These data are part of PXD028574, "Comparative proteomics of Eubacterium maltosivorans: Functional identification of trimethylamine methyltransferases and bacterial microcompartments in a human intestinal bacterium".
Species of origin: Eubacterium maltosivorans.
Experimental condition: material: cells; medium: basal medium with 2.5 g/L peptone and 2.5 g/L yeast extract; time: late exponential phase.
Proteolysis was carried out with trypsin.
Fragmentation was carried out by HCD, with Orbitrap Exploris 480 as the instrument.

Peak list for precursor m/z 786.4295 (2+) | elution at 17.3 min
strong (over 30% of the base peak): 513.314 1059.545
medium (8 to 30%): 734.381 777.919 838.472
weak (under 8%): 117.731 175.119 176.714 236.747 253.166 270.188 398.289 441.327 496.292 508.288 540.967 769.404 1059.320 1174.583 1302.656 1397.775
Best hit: LRKDPVEPEVAYR
Conf.: confident, 99%
Modifications: none; Molecular formula: C70H114N20O21; Theoretical neutral mass: 1570.8467 Da; Intensity explained: 91%; Organism: Eubacterium maltosivorans; Neutral mass: 1570.844 Da
Ions assigned: 175.119: y1; 253.166: b2-NH3; 270.188: b2; 398.289: b3; 496.292: b4-NH3; 508.288: y4; 513.314: b4; 734.381: y6; 777.919: parent-NH3^2; 838.472: b7; 1059.545: y9; 1174.583: y10; 1302.656: y11